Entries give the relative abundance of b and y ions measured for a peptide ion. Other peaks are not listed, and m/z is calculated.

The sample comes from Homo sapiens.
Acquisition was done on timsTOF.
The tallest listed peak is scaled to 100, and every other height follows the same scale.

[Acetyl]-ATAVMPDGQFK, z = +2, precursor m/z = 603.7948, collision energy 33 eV
m/z 215.1026 intensidad 100 [b2]
m/z 286.1397 intensidad 37 [b3]
m/z 294.1812 intensidad 64 [y2]
m/z 385.2082 intensidad 40 [b4]
m/z 691.3409 intensidad 26 [y6]
m/z 822.3815 intensidad 28 [y7]
m/z 921.4499 intensidad 44 [y8]
m/z 992.4870 intensidad 41 [y9]
m/z 1093.5347 intensidad 16 [y10]

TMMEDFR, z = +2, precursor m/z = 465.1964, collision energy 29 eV
m/z 322.1874 intensidad 12 [y2]
m/z 364.1359 intensidad 19 [b3]
m/z 437.2143 intensidad 15 [y3]
m/z 566.2569 intensidad 27 [y4]
m/z 697.2974 intensidad 100 [y5]
m/z 828.3379 intensidad 25 [y6]

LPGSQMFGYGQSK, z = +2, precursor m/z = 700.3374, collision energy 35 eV
m/z 268.1656 intensidad 89 [b3]
m/z 483.2562 intensidad 61 [b5]
m/z 582.2882 intensidad 61 [y5]
m/z 639.3097 intensidad 31 [y6]
m/z 761.3651 intensidad 68 [b7]
m/z 786.3781 intensidad 42 [y7]
m/z 818.3865 intensidad 86 [b8]
m/z 917.4186 intensidad 35 [y8]
m/z 981.4499 intensidad 74 [b9]
m/z 1045.4772 intensidad 47 [y9]
m/z 1132.5092 intensidad 34 [y10]
m/z 1166.5299 intensidad 71 [b11]
m/z 1189.5306 intensidad 100 [y11]
m/z 1253.5619 intensidad 32 [b12]
m/z 1286.5834 intensidad 46 [y12]

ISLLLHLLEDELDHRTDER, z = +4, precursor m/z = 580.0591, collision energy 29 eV
m/z 304.1616 intensidad 52 [y2]
m/z 407.2017 intensidad 96 [y6^2]
m/z 521.2573 intensidad 44 [y8^2]
m/z 638.8610 intensidad 75 [b11^2]
m/z 643.2920 intensidad 63 [y10^2]
m/z 677.4344 intensidad 57 [b6]
m/z 707.8133 intensidad 100 [y11^2]
m/z 764.3553 intensidad 83 [y12^2]
m/z 790.5186 intensidad 30 [b7]
m/z 820.8973 intensidad 82 [y13^2]
m/z 889.4268 intensidad 34 [y14^2]
m/z 945.9689 intensidad 56 [y15^2]

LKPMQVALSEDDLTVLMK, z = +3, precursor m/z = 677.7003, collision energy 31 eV
m/z 278.1533 intensidad 70 [y2]
m/z 391.2374 intensidad 40 [y3]
m/z 410.2359 intensidad 26 [y7^2]
m/z 441.2675 intensidad 71 [b8^2]
m/z 484.7835 intensidad 74 [b9^2]
m/z 490.3058 intensidad 95 [y4]
m/z 532.2706 intensidad 35 [y9^2]
m/z 575.7866 intensidad 35 [y10^2]
m/z 591.3535 intensidad 87 [y5]
m/z 598.3381 intensidad 28 [b5]
m/z 632.3287 intensidad 15 [y11^2]
m/z 664.3317 intensidad 95 [b12^2]
m/z 667.8472 intensidad 33 [y12^2]
m/z 697.4066 intensidad 33 [b6]
m/z 704.4375 intensidad 77 [y6]
m/z 717.3815 intensidad 18 [y13^2]
m/z 768.4437 intensidad 21 [b7]
m/z 771.3976 intensidad 40 [b14^2]
m/z 781.4107 intensidad 40 [y14^2]
m/z 819.4645 intensidad 77 [y7]
m/z 881.5277 intensidad 39 [b8]
m/z 895.4573 intensidad 19 [y16^2]
m/z 934.4914 intensidad 100 [y8]
m/z 959.5048 intensidad 36 [y17^2]
m/z 968.5598 intensidad 30 [b9]
m/z 1063.5339 intensidad 20 [y9]
m/z 1097.6023 intensidad 30 [b10]
m/z 1150.5660 intensidad 89 [y10]
m/z 1263.6500 intensidad 20 [y11]

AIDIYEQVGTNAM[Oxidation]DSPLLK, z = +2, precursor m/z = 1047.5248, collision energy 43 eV
m/z 413.2395 intensidad 100 [b4]
m/z 470.3337 intensidad 85 [y4]
m/z 576.3028 intensidad 23 [b5]
m/z 705.3454 intensidad 44 [b6]
m/z 833.4040 intensidad 51 [b7]
m/z 890.4652 intensidad 69 [y8]
m/z 932.4724 intensidad 45 [b8]
m/z 1090.5415 intensidad 41 [b10]
m/z 1105.5558 intensidad 36 [y10]
m/z 1162.5773 intensidad 27 [y11]
m/z 1261.6456 intensidad 91 [y12]
m/z 1537.6840 intensidad 40 [b14]